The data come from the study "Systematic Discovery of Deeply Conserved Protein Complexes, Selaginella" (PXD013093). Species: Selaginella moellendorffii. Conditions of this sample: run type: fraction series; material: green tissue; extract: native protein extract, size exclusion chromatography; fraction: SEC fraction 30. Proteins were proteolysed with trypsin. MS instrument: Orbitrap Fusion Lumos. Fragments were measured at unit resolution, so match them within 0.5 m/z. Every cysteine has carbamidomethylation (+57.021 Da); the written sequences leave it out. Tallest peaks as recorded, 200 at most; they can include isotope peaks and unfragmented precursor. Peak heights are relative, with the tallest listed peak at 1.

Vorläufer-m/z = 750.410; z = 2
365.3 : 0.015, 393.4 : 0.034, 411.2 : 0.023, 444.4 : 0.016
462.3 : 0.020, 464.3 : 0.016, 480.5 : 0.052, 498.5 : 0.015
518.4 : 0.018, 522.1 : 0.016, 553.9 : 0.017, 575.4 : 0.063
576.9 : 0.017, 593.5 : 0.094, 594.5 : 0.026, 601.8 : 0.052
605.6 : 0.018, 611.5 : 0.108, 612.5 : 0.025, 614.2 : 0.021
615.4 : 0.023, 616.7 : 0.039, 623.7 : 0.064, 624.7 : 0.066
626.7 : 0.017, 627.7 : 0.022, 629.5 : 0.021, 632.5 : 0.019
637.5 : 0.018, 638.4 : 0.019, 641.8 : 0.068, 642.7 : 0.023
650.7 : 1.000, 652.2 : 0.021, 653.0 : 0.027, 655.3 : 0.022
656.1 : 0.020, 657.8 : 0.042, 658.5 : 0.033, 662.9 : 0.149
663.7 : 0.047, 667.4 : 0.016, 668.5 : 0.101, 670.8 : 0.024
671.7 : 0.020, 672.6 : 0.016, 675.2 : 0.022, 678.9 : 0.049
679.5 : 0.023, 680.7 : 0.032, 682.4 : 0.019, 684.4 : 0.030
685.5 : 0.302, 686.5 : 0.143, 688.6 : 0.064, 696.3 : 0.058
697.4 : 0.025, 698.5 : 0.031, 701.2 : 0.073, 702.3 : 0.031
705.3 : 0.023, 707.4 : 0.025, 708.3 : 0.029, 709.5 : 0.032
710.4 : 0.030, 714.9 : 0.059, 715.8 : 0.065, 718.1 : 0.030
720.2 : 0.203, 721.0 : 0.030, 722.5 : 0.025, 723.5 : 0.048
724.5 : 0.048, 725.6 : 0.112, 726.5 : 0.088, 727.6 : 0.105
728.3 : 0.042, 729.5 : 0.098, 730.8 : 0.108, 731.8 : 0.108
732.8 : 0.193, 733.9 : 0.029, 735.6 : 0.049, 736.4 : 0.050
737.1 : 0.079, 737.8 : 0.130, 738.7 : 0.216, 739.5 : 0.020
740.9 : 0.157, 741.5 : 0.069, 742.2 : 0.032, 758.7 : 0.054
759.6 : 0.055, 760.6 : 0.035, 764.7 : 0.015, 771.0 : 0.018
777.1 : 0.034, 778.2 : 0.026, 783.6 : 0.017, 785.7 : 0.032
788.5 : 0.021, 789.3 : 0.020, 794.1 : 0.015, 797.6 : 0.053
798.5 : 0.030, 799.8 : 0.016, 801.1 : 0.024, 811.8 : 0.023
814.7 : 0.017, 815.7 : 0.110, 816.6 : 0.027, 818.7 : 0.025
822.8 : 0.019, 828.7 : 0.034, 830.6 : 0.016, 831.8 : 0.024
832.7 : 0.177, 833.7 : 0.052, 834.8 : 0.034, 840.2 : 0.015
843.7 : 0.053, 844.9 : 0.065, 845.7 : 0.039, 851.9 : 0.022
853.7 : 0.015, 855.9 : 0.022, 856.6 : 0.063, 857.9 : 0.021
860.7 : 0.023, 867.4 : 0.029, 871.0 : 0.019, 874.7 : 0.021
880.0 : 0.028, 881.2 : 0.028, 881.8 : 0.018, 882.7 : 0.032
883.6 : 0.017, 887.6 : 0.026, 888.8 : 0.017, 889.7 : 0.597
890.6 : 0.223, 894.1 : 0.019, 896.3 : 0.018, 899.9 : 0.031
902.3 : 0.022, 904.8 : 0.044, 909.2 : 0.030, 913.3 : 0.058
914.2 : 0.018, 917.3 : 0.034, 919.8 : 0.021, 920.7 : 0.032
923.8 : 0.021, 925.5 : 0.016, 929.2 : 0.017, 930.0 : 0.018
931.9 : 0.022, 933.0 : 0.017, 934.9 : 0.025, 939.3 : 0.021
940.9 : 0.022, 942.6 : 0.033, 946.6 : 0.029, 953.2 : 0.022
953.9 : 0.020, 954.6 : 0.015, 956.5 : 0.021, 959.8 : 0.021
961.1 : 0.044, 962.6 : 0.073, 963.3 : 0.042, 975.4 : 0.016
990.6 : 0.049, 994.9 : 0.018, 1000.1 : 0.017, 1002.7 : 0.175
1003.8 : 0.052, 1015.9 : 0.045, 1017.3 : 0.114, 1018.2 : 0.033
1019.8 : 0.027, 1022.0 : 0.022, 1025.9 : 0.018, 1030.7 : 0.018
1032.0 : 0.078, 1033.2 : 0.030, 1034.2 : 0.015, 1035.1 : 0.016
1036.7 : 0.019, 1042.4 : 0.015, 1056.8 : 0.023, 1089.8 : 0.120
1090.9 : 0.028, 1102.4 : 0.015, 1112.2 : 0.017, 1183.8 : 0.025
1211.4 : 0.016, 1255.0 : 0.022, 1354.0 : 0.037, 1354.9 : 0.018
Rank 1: EAPLSLGFPEAAAVK
Estimated probability: 0.99
Next best: none in contention
Mods: none; Chemical formula: C69H110N16O21; Monoisotopic mass: 1498.8031 Da; Matched intensity: 35%; Bonds covered: 7 of 14; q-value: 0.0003; Precursor neutral mass: 1498.805 Da
Fragment annotation:
y7	685.5
y8	832.7
y9	889.7
y10	1002.7
y11	1089.8
y13 2+	650.7
b6	611.5
b7	668.5
b8	815.7
b12	1183.8
b4-H2O	393.4
b5-H2O	480.5
b6-H2O	593.5
b8-H2O	797.6
b6-H2O iso1	594.5
b6 iso1	612.5
y7 iso1	686.5
b8-H2O iso1	798.5
b8 iso1	816.6
y8 iso1	833.7
y9 iso1	890.6
y10 iso1	1003.8
y11 iso1	1090.9